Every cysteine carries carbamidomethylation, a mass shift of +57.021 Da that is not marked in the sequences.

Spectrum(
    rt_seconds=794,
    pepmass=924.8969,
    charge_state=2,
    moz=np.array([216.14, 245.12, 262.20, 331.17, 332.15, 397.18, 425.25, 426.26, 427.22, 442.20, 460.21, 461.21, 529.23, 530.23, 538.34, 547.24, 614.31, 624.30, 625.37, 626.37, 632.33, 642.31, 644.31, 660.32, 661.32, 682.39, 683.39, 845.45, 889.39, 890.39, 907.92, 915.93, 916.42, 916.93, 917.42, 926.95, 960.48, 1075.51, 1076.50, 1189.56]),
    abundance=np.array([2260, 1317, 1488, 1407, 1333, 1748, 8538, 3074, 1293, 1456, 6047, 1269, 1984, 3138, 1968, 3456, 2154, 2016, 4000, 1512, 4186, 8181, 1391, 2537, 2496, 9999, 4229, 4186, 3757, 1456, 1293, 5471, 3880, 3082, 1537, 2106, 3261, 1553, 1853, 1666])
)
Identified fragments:
- y2 +SR, 262.20
- y3 +Y, 425.25
- y4 +I, 538.34
- y5 +S, 625.37
- y6 +G, 682.39
- y7 +Y, 845.45
- y8 +D, 960.48
- y9 +D, 1075.51
- y10 +N, 1189.56
- b2 +SQ, 216.14
- b3 +D, 331.17
- b4 +E, 460.21
- b5 +S, 547.24
- b6 +I, 660.32
- b8 +ND, 889.39
- y2-NH3, 245.12
- b4-H2O, 442.20
- b5-H2O, 529.23
- b5-NH3, 530.23
- b6-H2O, 642.31
- a6, 632.33
- p-H2O++, 915.93
- y3 13C, 426.26
- b4 13C, 461.21
- y5 13C, 626.37
- y6 13C, 683.39
- b8 13C, 890.39
Ranked matches:
  SQDESINDDYGSIYSR	confident
Modifications: none
Elemental formula: C76H113N21O33
Monoisotopic mass: 1847.7810 Da
Mass error: -0.9 ppm
Matched intensity: 78%
Protein match: Vacuolar protein sorting-associated protein 38 (VPS38, Q05919)
Stretches of unproven order: S1-Q2, S15-R16

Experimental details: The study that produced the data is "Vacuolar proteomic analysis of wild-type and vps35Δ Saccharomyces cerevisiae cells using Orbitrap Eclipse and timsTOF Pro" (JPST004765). The sample was obtained from Saccharomyces cerevisiae. Conditions of this sample: strain: BY4741; material: isolated vacuoles; genotype: vps35 deletion; time: stationary phase. The digesting enzyme was trypsin. Fragment masses are of low resolution, good to about 0.5 m/z.